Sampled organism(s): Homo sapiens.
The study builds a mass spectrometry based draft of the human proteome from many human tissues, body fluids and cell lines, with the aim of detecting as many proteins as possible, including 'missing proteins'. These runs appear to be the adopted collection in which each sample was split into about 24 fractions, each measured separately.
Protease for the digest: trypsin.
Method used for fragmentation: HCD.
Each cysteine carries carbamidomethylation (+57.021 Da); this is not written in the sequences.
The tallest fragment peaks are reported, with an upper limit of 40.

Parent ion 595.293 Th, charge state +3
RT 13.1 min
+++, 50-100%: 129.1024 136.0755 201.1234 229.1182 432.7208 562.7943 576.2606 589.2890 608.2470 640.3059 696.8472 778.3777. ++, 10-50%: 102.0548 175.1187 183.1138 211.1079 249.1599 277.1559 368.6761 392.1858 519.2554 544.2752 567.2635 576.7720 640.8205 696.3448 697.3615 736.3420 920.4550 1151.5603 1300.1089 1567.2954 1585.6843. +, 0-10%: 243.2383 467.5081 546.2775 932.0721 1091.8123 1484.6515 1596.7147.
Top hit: EVYIKN(+0.98)GDKKGSCER
Conf.: 99%
Mods: deamidation on N6
Formula: C74H122N22O27S
Calculated monoisotopic mass: 1782.8570 Da
Share of listed intensity explained: 70%
Bond coverage: 8 of 14
Protein match: Complement factor B (CFB, P00751)
Protein positions: 644-658
Organism: Homo sapiens
Stretches of unproven order: E1-V2, N6-D8, G11-E14
Assignments: 778.3777 [y13++], 640.3059 [y11++], 201.1234 [a2], 576.2606 [y10++], 589.2890 [precursor-H2O+++], 136.0755 [Y immonium], 432.7208 [y7++], 608.2470 [y5], 696.8472 [y12++], 229.1182 [b2], 519.2554 [y13+++], 736.3420 [y6], 392.1858 [b3], 368.6761 [y6++], 249.1599 [int. YI-CO], 175.1187 [y1], 102.0548 [a1], 277.1559 [int. YI], 211.1079 [b2-H2O]